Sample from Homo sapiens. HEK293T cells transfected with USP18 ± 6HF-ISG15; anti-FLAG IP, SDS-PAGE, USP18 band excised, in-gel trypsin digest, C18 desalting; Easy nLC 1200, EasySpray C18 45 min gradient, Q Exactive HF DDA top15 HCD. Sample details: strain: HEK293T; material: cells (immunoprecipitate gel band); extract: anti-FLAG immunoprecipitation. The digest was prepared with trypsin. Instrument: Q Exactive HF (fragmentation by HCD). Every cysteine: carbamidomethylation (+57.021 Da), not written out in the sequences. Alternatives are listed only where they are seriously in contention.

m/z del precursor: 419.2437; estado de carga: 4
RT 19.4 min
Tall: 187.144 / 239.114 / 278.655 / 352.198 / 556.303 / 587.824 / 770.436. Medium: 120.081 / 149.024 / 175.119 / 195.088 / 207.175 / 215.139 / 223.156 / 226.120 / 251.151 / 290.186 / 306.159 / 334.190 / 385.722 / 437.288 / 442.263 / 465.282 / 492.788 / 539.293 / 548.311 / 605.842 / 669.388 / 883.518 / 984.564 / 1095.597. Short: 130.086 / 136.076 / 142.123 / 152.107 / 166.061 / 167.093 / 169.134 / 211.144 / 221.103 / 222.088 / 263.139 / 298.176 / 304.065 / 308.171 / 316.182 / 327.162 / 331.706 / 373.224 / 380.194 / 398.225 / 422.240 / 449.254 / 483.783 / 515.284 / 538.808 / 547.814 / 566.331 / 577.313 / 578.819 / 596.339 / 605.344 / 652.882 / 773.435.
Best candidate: LTHLPQTLTIHLMR
Assignment confidence: confident
Modifications: none
Calculated monoisotopic mass: 1672.9447 Da
Matched intensity: 75%
Bond coverage: 10 of 13
Source protein: Ubl carboxyl-terminal hydrolase 18 (USP18, Q9UMW8)
Species: Homo sapiens
Observed mass: 1672.946 Da
Interpreted peaks: 175.119 -> y1 | 187.144 -> a2 | 211.144 -> int LP | 215.139 -> b2 | 221.103 -> int TH-H2O | 223.156 -> int HL-CO | 226.120 -> int PQ | 239.114 -> int TH | 251.151 -> int HL | 278.655 -> y4²⁺ | 306.159 -> y2 | 334.190 -> b3-H2O | 352.198 -> b3 | 385.722 -> y6²⁺ | 437.288 -> a4 | 442.263 -> y7²⁺ | 449.254 -> int THLP | 465.282 -> b4 | 483.783 -> y8-H2O²⁺ | 492.788 -> y8²⁺ | 547.814 -> y9-H2O²⁺ | 556.303 -> y4 | 596.339 -> y10-H2O²⁺ | 605.344 -> y10²⁺ | 605.842 -> y10²⁺ M+1 | 652.882 -> y11-H2O²⁺ | 669.388 -> y5 | 770.436 -> y6 | 773.435 -> b7-H2O | 883.518 -> y7 | 984.564 -> y8 | 1095.597 -> y9-NH3